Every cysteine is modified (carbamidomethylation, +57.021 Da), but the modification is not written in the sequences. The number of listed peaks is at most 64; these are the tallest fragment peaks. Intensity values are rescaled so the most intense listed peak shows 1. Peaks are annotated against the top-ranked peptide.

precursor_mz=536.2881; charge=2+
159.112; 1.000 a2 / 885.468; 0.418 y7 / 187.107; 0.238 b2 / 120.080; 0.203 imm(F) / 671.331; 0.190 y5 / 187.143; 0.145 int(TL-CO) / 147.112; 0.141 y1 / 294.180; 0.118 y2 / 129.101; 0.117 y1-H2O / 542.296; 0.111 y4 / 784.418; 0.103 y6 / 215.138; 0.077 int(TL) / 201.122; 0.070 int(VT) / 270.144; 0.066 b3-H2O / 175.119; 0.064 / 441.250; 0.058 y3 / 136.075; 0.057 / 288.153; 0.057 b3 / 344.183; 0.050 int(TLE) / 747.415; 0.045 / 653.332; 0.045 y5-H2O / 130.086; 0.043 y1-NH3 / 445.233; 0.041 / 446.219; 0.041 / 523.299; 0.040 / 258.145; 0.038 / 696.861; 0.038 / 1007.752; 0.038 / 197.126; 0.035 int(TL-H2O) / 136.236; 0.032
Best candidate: SVTLETFFK, probability 0.99
Mods: none | Theoretical neutral mass: 1070.5648 Da | Mass error: -3.0 ppm | Source protein: Stress-activated map kinase-interacting protein 1 homolog (sinh-1, Q9NA80) | Location: 545-553 | Species: Caenorhabditis elegans | Residues the ladder does not order: S1-V2

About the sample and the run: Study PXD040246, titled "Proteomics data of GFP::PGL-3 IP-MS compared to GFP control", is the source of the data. In terms of species, the sample is from Caenorhabditis elegans. The sample: material: embryos; treatment: heat stress (26 °C); extract: GFP-Trap immunoprecipitation. Proteolytic enzyme: trypsin. Instrument and fragmentation method: Orbitrap Exploris 480, HCD.